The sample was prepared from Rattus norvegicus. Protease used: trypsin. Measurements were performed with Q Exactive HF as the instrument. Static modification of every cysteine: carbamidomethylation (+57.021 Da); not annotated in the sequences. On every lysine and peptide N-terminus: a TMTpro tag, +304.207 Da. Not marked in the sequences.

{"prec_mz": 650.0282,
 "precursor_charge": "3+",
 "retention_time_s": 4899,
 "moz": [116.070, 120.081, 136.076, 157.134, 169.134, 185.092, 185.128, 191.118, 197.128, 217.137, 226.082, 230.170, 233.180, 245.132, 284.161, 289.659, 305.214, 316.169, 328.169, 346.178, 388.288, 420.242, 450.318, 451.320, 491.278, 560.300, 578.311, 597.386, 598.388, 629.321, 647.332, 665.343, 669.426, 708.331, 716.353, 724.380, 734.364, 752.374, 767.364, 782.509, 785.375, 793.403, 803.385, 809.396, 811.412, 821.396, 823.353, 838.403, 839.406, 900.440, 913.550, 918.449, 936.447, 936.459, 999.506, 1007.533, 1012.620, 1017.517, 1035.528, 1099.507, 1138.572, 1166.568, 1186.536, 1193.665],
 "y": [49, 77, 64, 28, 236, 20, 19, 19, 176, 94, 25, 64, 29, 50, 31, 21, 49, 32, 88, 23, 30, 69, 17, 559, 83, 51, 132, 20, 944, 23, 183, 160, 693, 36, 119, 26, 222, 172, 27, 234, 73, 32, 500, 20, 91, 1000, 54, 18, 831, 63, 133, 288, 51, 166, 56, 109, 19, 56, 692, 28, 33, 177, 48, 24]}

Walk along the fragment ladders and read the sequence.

Charge 3+ and m/z 650.0282 put the neutral mass of the precursor at 1947.063 Da.

y series, reading in from the C-terminus, initial value water plus a proton (19.018):
y1 451.320: +432.302 = K(+304.21)
y2 598.388: +147.068 = F
y3 669.426: +71.038 = A
y4 782.509: +113.083 = L/I
y5 913.550: +131.041 = M
y6 1012.620: +99.070 = V
MH+ - last y ion: 935.45 = residues not identified by this step

Starting from a proton (1.007), the b series reads from the N-terminus:
b1 420.242: +419.235 = D with the terminal +304.21
b2 491.278: +71.036 = A
b3 578.311: +87.033 = S
b4 665.343: +87.032 = S
b5 752.374: +87.031 = S
b6 839.406: +87.032 = S
b7 936.459: +97.053 = P
b8 1035.528: +99.069 = V
b9 1166.568: +131.040 = M

The match is the peptide DASSSSPVMLAFK. Its calculated mass is 1947.063 Da. These steps cannot tell L from I.

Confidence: 0.99
Assignments: {"120.081": "F immonium", "157.134": "internal LA-CO", "169.134": "internal PV-CO", "185.092": "internal SP", "185.128": "internal LA", "197.128": "internal PV", "217.137": "internal ML-CO", "245.132": "internal ML", "284.161": "internal SPV", "305.214": "whole tag", "316.169": "internal MLA", "328.169": "internal PVM", "420.242": "b1", "451.320": "y1", "491.278": "b2", "560.300": "b3-H2O", "578.311": "b3", "598.388": "y2", "647.332": "b4-H2O", "665.343": "b4", "669.426": "y3", "724.380": "a5", "734.364": "b5-H2O", "752.374": "b5", "782.509": "y4", "811.412": "a6", "821.396": "b6-H2O", "839.406": "b6", "913.550": "y5", "918.449": "b7-H2O", "936.459": "b7", "1007.533": "a8", "1012.620": "y6", "1017.517": "b8-H2O", "1035.528": "b8", "1138.572": "a9", "1166.568": "b9"}